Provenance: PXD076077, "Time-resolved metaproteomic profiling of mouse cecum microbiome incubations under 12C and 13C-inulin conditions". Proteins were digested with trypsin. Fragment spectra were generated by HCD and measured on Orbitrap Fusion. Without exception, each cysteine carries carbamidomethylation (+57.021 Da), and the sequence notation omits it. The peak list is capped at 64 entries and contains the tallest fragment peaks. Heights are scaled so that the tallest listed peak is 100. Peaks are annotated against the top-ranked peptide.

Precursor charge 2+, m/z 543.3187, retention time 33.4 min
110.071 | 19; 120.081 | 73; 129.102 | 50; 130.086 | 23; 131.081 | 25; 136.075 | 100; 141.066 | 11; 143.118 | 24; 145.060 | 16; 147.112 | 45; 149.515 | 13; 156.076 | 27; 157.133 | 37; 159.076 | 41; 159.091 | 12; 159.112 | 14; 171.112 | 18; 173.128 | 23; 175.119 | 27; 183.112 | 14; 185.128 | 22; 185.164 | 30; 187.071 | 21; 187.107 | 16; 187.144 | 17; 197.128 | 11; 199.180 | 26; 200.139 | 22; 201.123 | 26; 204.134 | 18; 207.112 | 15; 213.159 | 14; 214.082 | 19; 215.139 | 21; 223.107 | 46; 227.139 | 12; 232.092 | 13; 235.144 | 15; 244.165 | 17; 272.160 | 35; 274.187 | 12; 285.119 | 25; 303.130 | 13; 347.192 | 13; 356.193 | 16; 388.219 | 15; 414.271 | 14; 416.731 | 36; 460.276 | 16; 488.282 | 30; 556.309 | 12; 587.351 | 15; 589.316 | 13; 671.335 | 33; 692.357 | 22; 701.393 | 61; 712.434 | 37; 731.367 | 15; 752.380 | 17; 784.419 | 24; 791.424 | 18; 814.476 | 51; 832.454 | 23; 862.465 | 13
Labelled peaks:
147.112	y1 +K
204.134	y2 +G
488.282	y5 +ANV
587.351	y6 +V
701.393	y7 +N
814.476	y8 +L
159.076	b2 +SA
272.160	b3 +I
129.102	y1-H2O
130.086	y1-NH3
187.107	y2-NH3
141.066	b2-H2O
131.081	a2
244.165	a3
Best hit: SAILNVANVGK
Estimated confidence: 0.99
Next best: none
Formula: C47H84N14O15
Observed mass: 1084.623 Da
Apparently also in the isolation window: EGFYEIAEK (2+), giving b2 187.071, y3 347.192, y4 460.276, y5 589.316, y6 752.380